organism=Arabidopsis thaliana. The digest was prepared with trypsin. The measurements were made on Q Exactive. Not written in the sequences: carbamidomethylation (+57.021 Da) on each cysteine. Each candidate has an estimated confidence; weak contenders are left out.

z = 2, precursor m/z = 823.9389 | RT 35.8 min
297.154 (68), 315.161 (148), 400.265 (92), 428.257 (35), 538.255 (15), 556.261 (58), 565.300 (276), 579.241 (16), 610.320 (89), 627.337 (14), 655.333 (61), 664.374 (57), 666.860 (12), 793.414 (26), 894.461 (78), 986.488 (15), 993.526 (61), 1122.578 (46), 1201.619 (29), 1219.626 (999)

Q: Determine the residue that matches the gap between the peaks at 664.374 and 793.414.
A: Peak-to-peak difference 129.040; matches glutamate (E), residue mass 129.043.

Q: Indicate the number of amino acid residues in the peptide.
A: The peptide is 15 residues long.

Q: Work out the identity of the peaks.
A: 565.300 y5, 664.374 y6, 793.414 y7, 894.461 y8, 993.526 y9, 1122.578 y10, 1219.626 y11, 610.320 y11++, 666.860 y12++, 315.161 b3, 428.257 b4, 1201.619 y11-H2O, 297.154 b3-H2O, 556.261 internal PEVTE, 655.333 internal PEVTEV

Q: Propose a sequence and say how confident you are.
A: LSNIPEVTEVPSFSK (0.99)

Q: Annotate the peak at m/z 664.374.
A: m/z 664.374: y6, the last 6 residues (VPSFSK), charge 1+.

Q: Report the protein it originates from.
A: Adenylosuccinate lyase (At4g18440, Q8RY94), residues 120 to 134 (shared; other genes: 2).

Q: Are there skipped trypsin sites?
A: Missed sites: 0.

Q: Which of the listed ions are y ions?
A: y5, y6, y7, y8, y9, y10, y11 and y12.